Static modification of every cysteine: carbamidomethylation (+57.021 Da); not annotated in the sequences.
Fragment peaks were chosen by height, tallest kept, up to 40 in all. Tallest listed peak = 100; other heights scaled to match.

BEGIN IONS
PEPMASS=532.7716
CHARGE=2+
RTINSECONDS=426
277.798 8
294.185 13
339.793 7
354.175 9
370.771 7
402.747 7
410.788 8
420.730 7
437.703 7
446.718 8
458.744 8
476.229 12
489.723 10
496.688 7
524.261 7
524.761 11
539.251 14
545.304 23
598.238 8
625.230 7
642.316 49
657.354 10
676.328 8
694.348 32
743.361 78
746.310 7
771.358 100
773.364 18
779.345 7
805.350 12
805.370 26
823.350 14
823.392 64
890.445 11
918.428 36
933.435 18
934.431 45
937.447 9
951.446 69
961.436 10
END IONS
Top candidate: IQERDEFK 0.99
Mods: none | Formula: C46H73N13O16 | Calculated monoisotopic mass: 1063.5298 Da | Error: -1.1 ppm | Matched intensity: 68% | Cleavages seen: 6 of 7 | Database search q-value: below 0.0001 | Protein match: LDL receptor related protein associated protein 1 (LRPAP1, A0A3Q1MD85) | Precursor neutral mass: 1063.529 Da
Fragment ions:
294.19 y2+
476.23 y7++
524.26 parent-NH3++
642.32 b5+
694.35 y5+
743.36 a6+
771.36 b6+
805.37 y6-H2O+
823.39 y6+
918.43 b7+
933.44 y7-H2O+
934.43 y7-NH3+
951.45 y7+

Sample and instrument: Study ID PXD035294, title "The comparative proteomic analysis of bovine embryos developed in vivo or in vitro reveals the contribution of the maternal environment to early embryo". This sample is of Bos taurus origin. Enzyme: trypsin. Spectrometer: timsTOF.